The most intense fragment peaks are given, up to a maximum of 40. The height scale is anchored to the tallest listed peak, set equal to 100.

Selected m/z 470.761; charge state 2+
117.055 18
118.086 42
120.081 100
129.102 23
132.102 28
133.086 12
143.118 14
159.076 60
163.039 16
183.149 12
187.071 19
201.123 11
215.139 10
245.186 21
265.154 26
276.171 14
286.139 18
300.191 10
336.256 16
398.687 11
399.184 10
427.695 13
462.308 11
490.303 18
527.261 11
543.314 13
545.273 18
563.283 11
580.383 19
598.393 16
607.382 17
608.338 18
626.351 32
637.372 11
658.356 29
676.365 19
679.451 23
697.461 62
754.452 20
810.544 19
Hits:
#1 DAFKTLFV, probability 99%
Mods: none | Monoisotopic mass: 939.5066 Da | Bond coverage: 5 of 7 | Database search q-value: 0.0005 | Protein's organism: Homo sapiens
Peaks accounted for:
y1: 118.086
immonium F: 120.081
a2: 159.076
b2: 187.071
int TL: 215.139
y2: 265.154
int FK: 276.171
int FKTL: 490.303
b5-H2O: 545.273
b5: 563.283
y5: 607.382
b6-H2O: 658.356
b6: 676.365
y6: 754.452

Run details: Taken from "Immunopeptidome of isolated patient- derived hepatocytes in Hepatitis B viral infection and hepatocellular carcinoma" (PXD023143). The sample was sourced from Homo sapiens. Sample conditions: extract: HLA-I bound peptides (immunoprecipitation). Undigested sample; no protease applied. Acquisition: HCD on Orbitrap Fusion Lumos.